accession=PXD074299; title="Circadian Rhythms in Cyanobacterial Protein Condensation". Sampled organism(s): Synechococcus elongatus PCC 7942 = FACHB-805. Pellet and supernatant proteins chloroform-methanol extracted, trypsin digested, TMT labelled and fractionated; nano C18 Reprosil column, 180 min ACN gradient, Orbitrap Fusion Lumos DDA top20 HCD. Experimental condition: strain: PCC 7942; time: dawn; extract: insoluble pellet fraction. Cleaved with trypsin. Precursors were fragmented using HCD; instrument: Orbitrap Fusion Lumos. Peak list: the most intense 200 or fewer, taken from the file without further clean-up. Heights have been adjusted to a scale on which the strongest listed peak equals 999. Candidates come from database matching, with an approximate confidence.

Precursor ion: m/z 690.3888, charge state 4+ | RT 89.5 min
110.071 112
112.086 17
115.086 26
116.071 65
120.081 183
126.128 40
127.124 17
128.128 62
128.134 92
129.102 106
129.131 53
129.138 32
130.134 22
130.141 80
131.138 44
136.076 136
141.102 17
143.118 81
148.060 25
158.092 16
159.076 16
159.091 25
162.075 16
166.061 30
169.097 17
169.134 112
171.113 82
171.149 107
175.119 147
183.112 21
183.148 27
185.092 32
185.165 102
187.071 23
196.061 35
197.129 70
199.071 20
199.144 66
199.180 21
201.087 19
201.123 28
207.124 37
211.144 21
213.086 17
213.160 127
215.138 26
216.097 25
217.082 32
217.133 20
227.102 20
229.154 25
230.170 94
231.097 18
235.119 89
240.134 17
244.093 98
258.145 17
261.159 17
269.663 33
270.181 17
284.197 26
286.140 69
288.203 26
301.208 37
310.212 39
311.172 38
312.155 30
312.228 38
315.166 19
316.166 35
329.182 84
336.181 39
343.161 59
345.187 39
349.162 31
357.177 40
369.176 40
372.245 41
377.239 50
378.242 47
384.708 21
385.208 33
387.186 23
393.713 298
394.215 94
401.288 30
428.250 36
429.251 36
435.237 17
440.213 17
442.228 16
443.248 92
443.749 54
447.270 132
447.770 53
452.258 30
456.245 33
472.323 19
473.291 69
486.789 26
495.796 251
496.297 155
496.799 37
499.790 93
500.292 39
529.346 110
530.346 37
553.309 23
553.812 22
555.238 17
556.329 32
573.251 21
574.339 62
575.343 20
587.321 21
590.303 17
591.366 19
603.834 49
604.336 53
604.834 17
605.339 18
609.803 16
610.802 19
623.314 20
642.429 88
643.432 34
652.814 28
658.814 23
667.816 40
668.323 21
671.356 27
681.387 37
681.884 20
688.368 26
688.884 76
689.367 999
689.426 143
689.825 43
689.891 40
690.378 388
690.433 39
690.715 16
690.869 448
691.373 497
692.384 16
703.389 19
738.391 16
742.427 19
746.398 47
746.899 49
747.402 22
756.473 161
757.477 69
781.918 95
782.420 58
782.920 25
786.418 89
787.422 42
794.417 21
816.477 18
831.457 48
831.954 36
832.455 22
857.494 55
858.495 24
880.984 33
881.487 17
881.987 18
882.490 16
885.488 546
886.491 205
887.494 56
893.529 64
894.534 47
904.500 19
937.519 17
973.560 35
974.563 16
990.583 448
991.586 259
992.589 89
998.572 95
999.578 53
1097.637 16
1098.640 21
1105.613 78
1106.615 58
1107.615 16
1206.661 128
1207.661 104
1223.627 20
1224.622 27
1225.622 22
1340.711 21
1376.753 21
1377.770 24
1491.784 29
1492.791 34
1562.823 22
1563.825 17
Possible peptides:
* [TMT6plex]-AATTDPVIVVADGITDPHNLGAIIR, 99%
Modifications: a TMT 6/10/11-plex tag on the N-terminus; Chemical formula: C119[13C]4H205N32[15N]O38; Theoretical neutral mass: 2757.5228 Da; Error: +1.2 ppm; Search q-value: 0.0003; Order not fixed by the main ion series: D5-P6, G13-I14
Ions assigned:
* 110.071 = immonium H
* 112.086 = immonium R-NH3
* 126.128 = reporter
* 127.124 = reporter
* 128.128 = reporter
* 128.134 = reporter
* 129.131 = reporter
* 129.138 = reporter
* 130.134 = reporter
* 130.141 = reporter
* 131.138 = reporter
* 143.118 = int VA-CO
* 158.092 = y1-NH3
* 159.076 = int AD-CO
* 169.134 = int PV-CO
* 171.113 = int VA
* 171.149 = int VV-CO
* 175.119 = y1
* 185.092 = int DP-CO
* 185.165 = int VI-CO
* 187.071 = int AD
* 197.129 = int PV
* 199.071 = int TD-H2O
* 199.144 = int VV
* 207.124 = int PH-CO
* 213.086 = int DP
* 213.160 = int VI
* 215.138 = int IT
* 217.082 = int TD
* 230.170 = intact tag
* 235.119 = int PH
* 244.093 = int ADG
* 270.181 = int VVA
* 286.140 = int VAD
* 288.203 = y2
* 301.208 = b1
* 310.212 = int PVI
* 312.155 = int DPV
* 312.228 = int VIV
* 343.161 = int VADG
* 349.162 = int PHN
* 357.177 = int ADGI
* 372.245 = b2
* 385.208 = int VVAD
* 387.186 = int DGIT
* 401.288 = y3
* 447.270 = y8++
* 447.770 = y8++ iso1
* 472.323 = y4
* 473.291 = b3
* 495.796 = y9++
* 496.297 = y9++ iso1
* 496.799 = y9++ iso2
* 529.346 = y5
* 530.346 = y5 iso1
* 553.309 = y10++
* 553.812 = y10++ iso1
* 556.329 = b4-H2O
* 574.339 = b4
* 575.343 = b4 iso1
* 590.303 = int PHNLGA
* 603.834 = y11++
* 604.336 = y11++ iso1
* 604.834 = y11++ iso2
* 605.339 = y11++ iso3
* 642.429 = y6
* 643.432 = y6 iso1
* 671.356 = b5-H2O
* 690.378 = precursor++++
* 746.398 = y14++
* 746.899 = y14++ iso1
* 747.402 = y14++ iso2
* 756.473 = y7
* 757.477 = y7 iso1
* 781.918 = y15++
* 782.420 = y15++ iso1
* 782.920 = y15++ iso2
* 786.418 = b6
* 787.422 = b6 iso1
* 831.457 = y16++
* 831.954 = y16++ iso1
* 832.455 = y16++ iso2
* 857.494 = a7
* 858.495 = a7 iso1
* 880.984 = y17++
* 881.487 = y17++ iso1
* 881.987 = y17++ iso2
* 882.490 = y17++ iso3
* 885.488 = b7
* 886.491 = b7 iso1
* 887.494 = b7 iso2
* 893.529 = y8
* 894.534 = y8 iso1
* 937.519 = y18++
* 973.560 = y9-NH3
* 974.563 = y9-NH3 iso1
* 990.583 = y9
* 991.586 = y9 iso1
* 992.589 = y9 iso2
* 998.572 = b8
* 999.578 = b8 iso1
* 1097.637 = b9
* 1098.640 = b9 iso1
* 1105.613 = y10
* 1106.615 = y10 iso1
* 1107.615 = y10 iso2
* 1206.661 = y11
* 1207.661 = y11 iso1
* 1376.753 = y13
* 1377.770 = y13 iso1
* 1491.784 = y14
* 1492.791 = y14 iso1
* 1562.823 = y15
* 1563.825 = y15 iso1